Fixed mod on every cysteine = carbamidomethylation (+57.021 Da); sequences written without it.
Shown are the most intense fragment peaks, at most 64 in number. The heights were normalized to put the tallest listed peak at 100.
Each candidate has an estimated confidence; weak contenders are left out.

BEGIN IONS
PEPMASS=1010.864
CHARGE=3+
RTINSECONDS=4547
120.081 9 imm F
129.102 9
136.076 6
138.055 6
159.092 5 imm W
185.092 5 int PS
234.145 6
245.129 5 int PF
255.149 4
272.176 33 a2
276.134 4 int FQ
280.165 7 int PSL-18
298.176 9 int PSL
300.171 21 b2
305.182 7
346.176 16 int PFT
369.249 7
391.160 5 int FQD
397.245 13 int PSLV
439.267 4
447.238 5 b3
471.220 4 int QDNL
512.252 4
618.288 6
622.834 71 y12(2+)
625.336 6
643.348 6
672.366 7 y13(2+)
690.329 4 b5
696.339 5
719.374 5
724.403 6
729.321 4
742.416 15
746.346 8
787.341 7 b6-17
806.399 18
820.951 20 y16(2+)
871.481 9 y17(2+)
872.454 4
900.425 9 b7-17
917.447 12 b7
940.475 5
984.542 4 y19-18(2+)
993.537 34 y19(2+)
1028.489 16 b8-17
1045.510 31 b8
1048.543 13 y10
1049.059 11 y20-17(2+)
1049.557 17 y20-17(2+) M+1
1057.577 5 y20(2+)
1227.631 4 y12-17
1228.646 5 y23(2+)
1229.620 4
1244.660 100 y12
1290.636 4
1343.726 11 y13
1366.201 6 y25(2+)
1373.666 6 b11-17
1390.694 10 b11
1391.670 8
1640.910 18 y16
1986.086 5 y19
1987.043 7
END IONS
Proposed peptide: WIFQDNLQPFTPSLVPVKSSNN(+0.98)VASKI - 0.50 / WIFQDNLQPFTPSLVPVKSSN(+0.98)NVASKI - 0.40
The doubt is over which residue is modified.
Protein's organism: Homo sapiens
Precursor neutral mass: 3029.570 Da

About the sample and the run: Organism: Homo sapiens. Conditions of this sample: strain: Jurkat; extract: K-GG peptide immunoprecipitation; method: SILAC triple labelling (light/medium/heavy), basic reversed-phase fractionation; fraction: basic reversed-phase fraction 4. Ions fragmented via HCD.